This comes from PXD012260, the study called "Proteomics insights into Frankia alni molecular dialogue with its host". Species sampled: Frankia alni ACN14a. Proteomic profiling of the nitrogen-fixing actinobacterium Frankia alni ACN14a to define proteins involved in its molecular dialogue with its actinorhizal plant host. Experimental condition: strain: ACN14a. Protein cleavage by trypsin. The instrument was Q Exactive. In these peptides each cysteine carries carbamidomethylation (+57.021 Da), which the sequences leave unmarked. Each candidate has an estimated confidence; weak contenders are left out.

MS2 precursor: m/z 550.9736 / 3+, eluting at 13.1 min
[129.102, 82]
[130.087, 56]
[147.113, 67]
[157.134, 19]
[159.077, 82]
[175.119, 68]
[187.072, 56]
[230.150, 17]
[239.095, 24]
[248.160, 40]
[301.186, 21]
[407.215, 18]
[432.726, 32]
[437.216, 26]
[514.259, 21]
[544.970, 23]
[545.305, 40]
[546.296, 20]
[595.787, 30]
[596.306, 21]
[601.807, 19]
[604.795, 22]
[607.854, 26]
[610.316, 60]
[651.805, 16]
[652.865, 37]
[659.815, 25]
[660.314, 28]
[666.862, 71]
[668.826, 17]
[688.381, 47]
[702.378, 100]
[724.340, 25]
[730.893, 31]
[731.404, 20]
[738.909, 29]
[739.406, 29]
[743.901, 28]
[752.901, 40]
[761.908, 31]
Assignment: AIHDRRDQVQLATK - firm, 99%
Molecular formula: C69H119N25O22
Calculated monoisotopic mass: 1649.8962 Da
Precursor error: +1.7 ppm
Share of listed intensity explained: 55%
Bond coverage: 7 of 13
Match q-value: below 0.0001
Protein: Aldo/keto reductase (FRAAL5180, Q0RFC6)
Measured neutral mass: 1649.899 Da
Order not shown by the fragments: A1-D4, R5-D7, Q8-V9
Labelled peaks: y1-H2O (129.102), y1-NH3 (130.087), y1 (147.113), a2 (157.134), y2-H2O (230.150), y2 (248.160), y3-H2O (301.186), b7 2+ (432.726), b4 (437.216), precursor-H2O 3+ (544.970), precursor-NH3 3+ (545.305), b9 2+ (546.296), b10-NH3 2+ (601.807), y10 2+ (607.854), b10 2+ (610.316), b11 2+ (666.862), b12 2+ (702.378), b6-H2O (731.404), b13-H2O 2+ (743.901), b13 2+ (752.901)